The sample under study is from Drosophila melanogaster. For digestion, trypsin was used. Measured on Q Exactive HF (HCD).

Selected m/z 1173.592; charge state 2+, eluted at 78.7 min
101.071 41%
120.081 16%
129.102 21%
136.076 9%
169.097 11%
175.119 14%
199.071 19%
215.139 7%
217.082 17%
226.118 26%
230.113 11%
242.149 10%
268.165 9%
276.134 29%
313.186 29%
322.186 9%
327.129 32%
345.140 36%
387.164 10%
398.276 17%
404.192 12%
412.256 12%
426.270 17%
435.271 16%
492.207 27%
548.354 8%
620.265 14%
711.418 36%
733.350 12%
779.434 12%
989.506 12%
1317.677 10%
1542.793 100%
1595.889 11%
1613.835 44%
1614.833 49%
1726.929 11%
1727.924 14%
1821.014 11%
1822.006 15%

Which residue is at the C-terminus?
R (arginine).

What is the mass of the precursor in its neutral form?
Neutral mass: 2345.169 Da; formula: (m/z − 1.00728) × 2.

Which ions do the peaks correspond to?
175.119 [y1 +R] | 322.186 [y2 +F] | 435.271 [y3 +L] | 548.354 [y4 +I] | 711.418 [y5 +Y] | 989.506 [y7 +YD] | 1317.677 [y10 +SQI] | 1542.793 [y12 +PQ] | 1613.835 [y13 +A] | 1726.929 [y14 +I] | 217.082 [b2 +DT] | 345.140 [b3 +Q] | 492.207 [b4 +F] | 620.265 [b5 +Q] | 733.350 [b6 +I] | 199.071 [b2-H2O] | 327.129 [b3-H2O] | 169.097 [int AP] | 226.118 [int PQ] | 230.113 [int TQ] | 242.149 [int QI] | 276.134 [int QF] | 313.186 [int QIA] | 404.192 [int QFQ] | 101.071 [immonium Q] | 120.081 [immonium F] | 136.076 [immonium Y] | 1614.833 [y13 isotope] | 1727.924 [y14 isotope]

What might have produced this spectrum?
1) DTQFQIAPQSQIYDYILFR [secure, 99%]

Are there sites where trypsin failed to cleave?
No missed cleavages.

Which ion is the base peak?
m/z 1542.793 is labelled y12, which refers to the last 12 residues (PQSQIYDYILFR), charge 1+.

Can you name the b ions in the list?
b2, b3, b4, b5 and b6.